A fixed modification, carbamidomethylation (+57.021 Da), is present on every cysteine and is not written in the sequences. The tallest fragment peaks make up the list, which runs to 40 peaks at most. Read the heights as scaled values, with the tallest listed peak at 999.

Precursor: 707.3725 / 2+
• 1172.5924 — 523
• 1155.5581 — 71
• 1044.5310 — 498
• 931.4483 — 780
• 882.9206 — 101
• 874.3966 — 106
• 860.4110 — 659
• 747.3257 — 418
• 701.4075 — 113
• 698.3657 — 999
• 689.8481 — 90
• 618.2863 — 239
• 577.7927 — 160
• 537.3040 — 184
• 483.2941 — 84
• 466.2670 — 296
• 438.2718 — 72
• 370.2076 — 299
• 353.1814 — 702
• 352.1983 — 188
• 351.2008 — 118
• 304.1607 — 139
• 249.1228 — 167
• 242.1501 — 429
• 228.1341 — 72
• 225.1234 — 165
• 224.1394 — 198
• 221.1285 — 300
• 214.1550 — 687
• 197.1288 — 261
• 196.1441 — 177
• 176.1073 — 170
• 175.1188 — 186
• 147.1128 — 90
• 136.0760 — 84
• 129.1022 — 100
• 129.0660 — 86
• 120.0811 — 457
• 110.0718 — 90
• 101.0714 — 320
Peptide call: QIQLALENAEER, 0.99
Mods: none | Calculated mass: 1412.7260 Da | Share of listed intensity explained: 76% | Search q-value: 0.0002 | Observed mass: 1412.730 Da | Order taken from the database: Q1-I2, N8-E10
Ion assignments: 175.12 y1 +R, 304.16 y2 +E, 618.29 y5 +NAE, 747.33 y6 +E, 860.41 y7 +L, 931.45 y8 +A, 1044.53 y9 +L, 1172.59 y10 +Q, 242.15 b2 +QI, 370.21 b3 +Q, 483.29 b4 +L, 1155.56 y10-NH3, 577.79 y10-H2O^2, 224.14 b2-H2O, 225.12 b2-NH3, 352.20 b3-H2O, 353.18 b3-NH3, 466.27 b4-NH3, 537.30 b5-NH3, 101.07 a1, 214.16 a2, 698.37 prec-H2O^2

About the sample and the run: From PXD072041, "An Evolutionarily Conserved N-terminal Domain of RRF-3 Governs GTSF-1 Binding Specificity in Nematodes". The study's record names Caenorhabditis briggsae and Pristionchus pacificus. Gravid adult lysate immunoprecipitation; short SDS-PAGE run, in-gel trypsin digestion, StageTip desalting; nano-LC C18 94 min gradient on Q Exactive Plus, top 10 data-dependent acquisition, label-free quantification with MaxQuant. Sample details: material: whole animals (gravid adults); genotype: wild type; treatment: IgG control (rabbit IgG); time: adult; extract: immunoprecipitation. The peptides result from digestion with trypsin. Acquisition details: instrument Q Exactive Plus, fragmentation HCD.